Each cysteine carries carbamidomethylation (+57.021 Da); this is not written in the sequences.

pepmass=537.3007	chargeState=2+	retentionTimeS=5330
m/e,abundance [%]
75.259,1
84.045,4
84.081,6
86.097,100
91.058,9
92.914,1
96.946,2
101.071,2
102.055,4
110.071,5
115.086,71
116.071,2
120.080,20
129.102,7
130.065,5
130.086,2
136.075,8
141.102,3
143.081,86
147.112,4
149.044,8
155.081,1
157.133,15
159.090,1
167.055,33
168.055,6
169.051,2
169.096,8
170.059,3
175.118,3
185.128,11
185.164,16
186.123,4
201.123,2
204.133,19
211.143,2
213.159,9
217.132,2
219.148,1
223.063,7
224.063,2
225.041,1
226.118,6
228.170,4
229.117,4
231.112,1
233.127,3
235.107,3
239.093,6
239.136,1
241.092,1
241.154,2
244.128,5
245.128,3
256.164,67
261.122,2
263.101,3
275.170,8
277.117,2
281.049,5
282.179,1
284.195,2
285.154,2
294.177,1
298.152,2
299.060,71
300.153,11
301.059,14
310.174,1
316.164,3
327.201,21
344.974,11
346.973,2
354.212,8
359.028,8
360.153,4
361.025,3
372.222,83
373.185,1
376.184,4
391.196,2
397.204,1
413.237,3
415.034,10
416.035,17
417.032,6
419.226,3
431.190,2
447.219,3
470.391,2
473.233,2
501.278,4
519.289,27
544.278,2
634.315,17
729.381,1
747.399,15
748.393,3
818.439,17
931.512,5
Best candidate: [Carbamyl]-VLAIDFPAGK
Reliability: probable, 90%
Lower-ranked matches: none
Calculated monoisotopic mass: 1072.5917 Da; Precursor error: -4.5 ppm; Share of listed intensity explained: 67%; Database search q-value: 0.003; Measured neutral mass: 1072.587 Da; Stretches of unproven order: none
Fragment assignments:
y1+ +K 147.11
y2+ +G 204.13
y3+ +A 275.17
y4+ +P 372.22
y5+ +F 519.29
y6+ +D 634.32
y7+ +I 747.40
y8+ +A 818.44
y9+ +L 931.51
b1+ +[Carbamyl]-V 143.08
b2+ +L 256.16
b3+ +A 327.20
y1-H2O+ 129.10
y1-NH3+ 130.09
y2-H2O+ 186.12
y4-H2O+ 354.21
a1+ 115.09
a2+ 228.17
int PA-CO 141.10
int LA-CO 157.13
int PA 169.10
int LA 185.13
int ID-CO 201.12
int FP-CO 217.13
int PAG 226.12
int ID 229.12
int DF-CO 235.11
int FP 245.13
int DF 263.10
int AID 300.15
int FPA 316.16
int DFP 360.15
int FPAG 373.19
int IDF 376.18
int LAID 413.24
int DFPA 431.19
int AIDF 447.22
immonium K-NH3 84.08
immonium L/I 86.10
immonium F 120.08

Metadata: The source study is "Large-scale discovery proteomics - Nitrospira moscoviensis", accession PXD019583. Sample source (organism): Nitrospira moscoviensis. Sample conditions: run type: fraction series; strain: M-1; genome: NZ_CP011801.1; material: cells; medium: NOB mineral salts medium with nitrite; setting: membrane bioreactor, steady state; extract: soluble protein fraction, high pH reversed-phase fractionated; fraction: high pH fraction 6. Peptides were produced with trypsin as the protease. Acquired on Q Exactive.